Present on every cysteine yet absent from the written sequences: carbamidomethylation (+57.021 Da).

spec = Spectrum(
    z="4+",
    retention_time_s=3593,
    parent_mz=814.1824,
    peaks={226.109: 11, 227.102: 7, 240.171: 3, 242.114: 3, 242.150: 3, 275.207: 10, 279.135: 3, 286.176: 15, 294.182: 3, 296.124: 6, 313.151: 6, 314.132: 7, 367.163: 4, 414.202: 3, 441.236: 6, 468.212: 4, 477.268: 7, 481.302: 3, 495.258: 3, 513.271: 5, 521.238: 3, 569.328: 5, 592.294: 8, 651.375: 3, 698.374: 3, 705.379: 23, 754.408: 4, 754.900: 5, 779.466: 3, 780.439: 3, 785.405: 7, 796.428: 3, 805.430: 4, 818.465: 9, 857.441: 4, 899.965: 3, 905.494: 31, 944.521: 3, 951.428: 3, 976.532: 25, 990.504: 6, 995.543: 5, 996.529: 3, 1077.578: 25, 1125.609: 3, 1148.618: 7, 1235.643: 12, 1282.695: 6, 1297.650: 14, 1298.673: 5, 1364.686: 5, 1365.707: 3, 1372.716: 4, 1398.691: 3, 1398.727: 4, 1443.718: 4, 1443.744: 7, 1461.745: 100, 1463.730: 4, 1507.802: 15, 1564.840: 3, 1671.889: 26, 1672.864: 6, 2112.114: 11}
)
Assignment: ALTPQSTVSEKPTLEPLPESATASILDSDKK (0.99)
Precursor error: +0.9 ppm
Share of listed intensity explained: 68%
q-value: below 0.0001
From protein: UDP-N-acetylglucosamine diphosphorylase (SMACR_12608, A0A8S9A7S6)
Residues: 62-92
Taxon: Sordaria macrospora
Residues the ladder does not order: L2-T3, P4-K11, P12-E15, P16-L17, S28-D29
Identified fragments:
227.10  int EP
275.21  y_2
286.18  b_3
296.12  int PES-18
313.15  int PQS
314.13  int PES
414.20  int TPQS
441.24  int PTLE
477.27  y_4
513.27  int PQSTV
592.29  y_5
651.38  int PTLEPL
705.38  y_6
796.43  y_30(4+)
818.47  y_7
905.49  y_8
976.53  y_9
1077.58  y_10
1148.62  y_11
1235.64  y_12
1364.69  y_13
1443.74  y_14-18
1461.75  y_14
1671.89  y_16
2112.11  y_20

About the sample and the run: The sample analysed here came from Sordaria macrospora. Recorded for this sample: strain: R19027 (wild type); genotype: wild type; genome: PRJNA391581; material: mycelium; time: 7 days; medium: BMM liquid medium; method: trypsin digestion, pH 8. The enzyme used for digestion was trypsin.